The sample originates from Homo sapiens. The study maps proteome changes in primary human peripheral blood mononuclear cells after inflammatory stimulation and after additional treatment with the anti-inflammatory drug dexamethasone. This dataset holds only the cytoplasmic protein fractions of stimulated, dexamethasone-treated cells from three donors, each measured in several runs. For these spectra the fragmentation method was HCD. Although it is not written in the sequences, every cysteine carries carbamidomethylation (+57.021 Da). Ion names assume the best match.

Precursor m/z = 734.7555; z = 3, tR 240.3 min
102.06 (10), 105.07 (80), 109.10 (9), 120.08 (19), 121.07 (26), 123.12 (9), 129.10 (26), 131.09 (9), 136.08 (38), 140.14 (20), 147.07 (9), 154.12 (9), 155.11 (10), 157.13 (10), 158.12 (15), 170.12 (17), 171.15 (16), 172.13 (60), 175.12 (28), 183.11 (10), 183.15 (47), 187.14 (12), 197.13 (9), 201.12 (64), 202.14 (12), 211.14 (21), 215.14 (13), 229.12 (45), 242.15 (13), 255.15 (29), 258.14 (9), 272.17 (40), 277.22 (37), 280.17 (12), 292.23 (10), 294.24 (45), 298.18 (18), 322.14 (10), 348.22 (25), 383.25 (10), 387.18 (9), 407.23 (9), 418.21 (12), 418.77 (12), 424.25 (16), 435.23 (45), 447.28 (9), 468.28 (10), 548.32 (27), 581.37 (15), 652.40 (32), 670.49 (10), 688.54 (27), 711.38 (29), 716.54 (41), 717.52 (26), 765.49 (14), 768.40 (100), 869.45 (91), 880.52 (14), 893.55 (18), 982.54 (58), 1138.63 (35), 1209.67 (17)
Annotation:
immonium E	102.06
immonium Y	136.08
y1	175.12
int. PI-CO	183.15
int. LT-CO	187.14
int. LT-H2O	197.13
a2	201.12
int. PI	211.14
int. LT	215.14
b2	229.12
int. GLA	242.15
y2-NH3	255.15
int. SLG	258.14
y2	272.17
a3	298.18
int. TGY	322.14
y3-NH3	418.21
y3	435.23
int. PISLG	468.28
y4	548.32
int. PISLGL	581.37
y5	711.38
y6	768.40
y7	869.45
b9	880.52
y8	982.54
y10	1138.63
y11	1209.67
Peptide matches: {"VEPISLGLALAGVLTGYIYPR": "99%"}
Molecular formula: C104H168N24O28; Theoretical neutral mass: 2201.2460 Da; Cleavages seen: 12 of 20; Precursor neutral mass: 2201.245 Da; Order taken from the database: V1-E2, P3-A9, G12-V13